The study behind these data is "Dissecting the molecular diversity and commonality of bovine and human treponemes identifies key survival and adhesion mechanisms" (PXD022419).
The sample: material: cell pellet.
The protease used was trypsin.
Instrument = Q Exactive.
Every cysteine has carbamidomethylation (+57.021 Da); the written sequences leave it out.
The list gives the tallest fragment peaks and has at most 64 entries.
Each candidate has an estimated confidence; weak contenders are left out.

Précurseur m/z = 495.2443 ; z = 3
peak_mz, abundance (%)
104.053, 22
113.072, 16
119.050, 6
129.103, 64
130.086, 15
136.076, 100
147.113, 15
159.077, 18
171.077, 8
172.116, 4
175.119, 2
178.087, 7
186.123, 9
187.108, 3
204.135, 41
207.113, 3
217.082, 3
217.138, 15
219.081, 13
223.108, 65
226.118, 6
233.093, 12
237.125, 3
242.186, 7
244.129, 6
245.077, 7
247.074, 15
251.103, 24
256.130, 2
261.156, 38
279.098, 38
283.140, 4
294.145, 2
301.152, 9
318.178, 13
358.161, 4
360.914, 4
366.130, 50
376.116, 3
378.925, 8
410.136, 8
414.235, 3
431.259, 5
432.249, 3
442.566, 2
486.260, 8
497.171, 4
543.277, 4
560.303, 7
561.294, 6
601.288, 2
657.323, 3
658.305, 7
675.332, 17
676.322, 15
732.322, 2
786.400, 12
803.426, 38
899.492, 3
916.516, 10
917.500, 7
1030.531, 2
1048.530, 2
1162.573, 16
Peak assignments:
| m/z | ion |
|---|---|
| 147.11 | y1 +K |
| 204.14 | y2 +G |
| 318.18 | y3 +N |
| 431.26 | y4 +L |
| 560.30 | y5 +E |
| 675.33 | y6 +D |
| 803.43 | y7 +K |
| 916.52 | y8 +I |
| 1162.57 | y10 +DM |
| 159.08 | b2 +AS |
| 129.10 | y1-H2O |
| 130.09 | y1-NH3 |
| 186.12 | y2-H2O |
| 187.11 | y2-NH3 |
| 301.15 | y3-NH3 |
| 414.24 | y4-NH3 |
| 543.28 | y5-NH3 |
| 657.32 | y6-H2O |
| 658.31 | y6-NH3 |
| 786.40 | y7-NH3 |
| 899.49 | y8-NH3 |
| 1030.53 | y9-NH3 |
| 294.15 | a3 |
| 217.08 | internal DE-CO |
| 219.08 | internal DM-CO |
| 223.11 | internal SY-CO |
| 233.09 | internal SY-H2O |
| 242.19 | internal IK |
| 244.13 | internal KD |
| 245.08 | internal DE |
| 247.07 | internal DM |
| 251.10 | internal SY |
| 279.10 | internal YD |
| 358.16 | internal DEL |
| 366.13 | internal SYD |
| 410.14 | internal YDM |
| 486.26 | internal IKDE |
| 497.17 | internal SYDM |
| 104.05 | immonium M |
| 136.08 | immonium Y |
Call: ASYDMIKDELNGK
ID confidence: high, 99%
Chemical formula: C63H102N16O23S; Calculated mass: 1482.7024 Da; Error: +5.8 ppm; Explained intensity: 81%; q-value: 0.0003; Protein: ABC transporter substrate-binding protein PnrA-like domain-containing protein (HMPREF9195_00118, A0AA87THL6); Position in protein: 295-307; Residues whose order the peaks leave open: A1-S2, D4-M5